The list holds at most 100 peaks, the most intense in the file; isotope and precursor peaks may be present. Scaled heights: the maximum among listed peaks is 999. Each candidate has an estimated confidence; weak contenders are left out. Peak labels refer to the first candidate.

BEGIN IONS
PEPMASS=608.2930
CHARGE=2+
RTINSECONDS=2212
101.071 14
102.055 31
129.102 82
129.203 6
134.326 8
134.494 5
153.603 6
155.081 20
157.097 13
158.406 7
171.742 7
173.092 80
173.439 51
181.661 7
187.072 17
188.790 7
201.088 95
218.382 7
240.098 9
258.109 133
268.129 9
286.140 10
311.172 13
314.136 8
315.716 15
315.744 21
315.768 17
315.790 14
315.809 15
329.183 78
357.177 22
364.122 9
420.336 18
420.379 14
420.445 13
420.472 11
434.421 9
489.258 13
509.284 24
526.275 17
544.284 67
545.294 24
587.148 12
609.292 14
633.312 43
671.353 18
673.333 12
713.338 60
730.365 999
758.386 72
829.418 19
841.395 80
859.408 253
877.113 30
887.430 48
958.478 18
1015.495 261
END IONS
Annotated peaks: {"101.07": "Imm-Q", "102.06": "Imm-E", "129.10": "int GV-CO", "155.08": "int PG", "157.10": "int GV", "173.09": "a2", "187.07": "int EG", "201.09": "b2", "240.10": "b3-H2O", "258.11": "b3", "268.13": "int EGV-H2O", "286.14": "int EGV", "329.18": "a4", "357.18": "b4", "489.26": "y3", "526.28": "int PGSQR", "633.31": "y5", "713.34": "y6-NH3", "730.37": "y6", "841.40": "y7-H2O", "859.41": "y7", "958.48": "y8", "1015.50": "y9"}
Top hit: AEGVEPGSQRW
Estimated confidence: 0.99
Lower-ranked matches: none
Formula: C52H78N16O18
Precursor mass error: +2.8 ppm
Backbone bonds with an ion: 6 of 10
Organism: Homo sapiens

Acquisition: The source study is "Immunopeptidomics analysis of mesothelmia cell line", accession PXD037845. Organism of origin: Homo sapiens. Protease digestion: not performed. Note that the instrument was Orbitrap Fusion.